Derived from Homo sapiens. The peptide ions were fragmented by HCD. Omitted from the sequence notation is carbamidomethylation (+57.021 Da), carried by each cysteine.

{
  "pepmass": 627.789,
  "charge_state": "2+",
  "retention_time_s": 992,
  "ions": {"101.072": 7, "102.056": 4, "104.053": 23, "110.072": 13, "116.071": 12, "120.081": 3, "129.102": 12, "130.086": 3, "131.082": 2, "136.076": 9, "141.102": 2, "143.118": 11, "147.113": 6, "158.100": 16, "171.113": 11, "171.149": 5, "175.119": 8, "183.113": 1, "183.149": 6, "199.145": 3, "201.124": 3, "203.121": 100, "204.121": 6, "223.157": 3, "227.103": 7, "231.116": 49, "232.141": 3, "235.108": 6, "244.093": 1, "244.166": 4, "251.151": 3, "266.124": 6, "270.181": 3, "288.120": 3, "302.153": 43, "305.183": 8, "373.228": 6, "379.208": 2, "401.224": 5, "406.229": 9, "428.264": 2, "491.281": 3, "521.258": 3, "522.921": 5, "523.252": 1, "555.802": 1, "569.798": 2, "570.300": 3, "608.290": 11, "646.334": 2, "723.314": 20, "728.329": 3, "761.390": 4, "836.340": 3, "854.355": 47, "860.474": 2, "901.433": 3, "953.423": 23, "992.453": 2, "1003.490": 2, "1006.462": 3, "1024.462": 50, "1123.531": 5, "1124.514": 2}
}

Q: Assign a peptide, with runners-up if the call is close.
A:
#1 MVAVMDSDTTGK [99%]

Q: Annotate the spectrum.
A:
M immonium	104.053
y1-H2O	129.102
y1-NH3	130.086
internal VA-CO	143.118
y1	147.113
internal VA	171.113
a2	203.121
b2	231.116
internal VAV	270.181
b3	302.153
y3	305.183
a4	373.228
b4	401.224
y4	406.229
y5	521.258
y6	608.290
y7	723.314
y8-H2O	836.340
y8	854.355
y9	953.423
y10	1024.462
y11	1123.531

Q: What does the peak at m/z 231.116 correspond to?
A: At m/z 231.116: b2, corresponding to the first 2 residues (MV), charge 1+.

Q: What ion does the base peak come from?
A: Peak m/z 203.121 -> a2: the first 2 residues (MV), charge 1+, minus CO.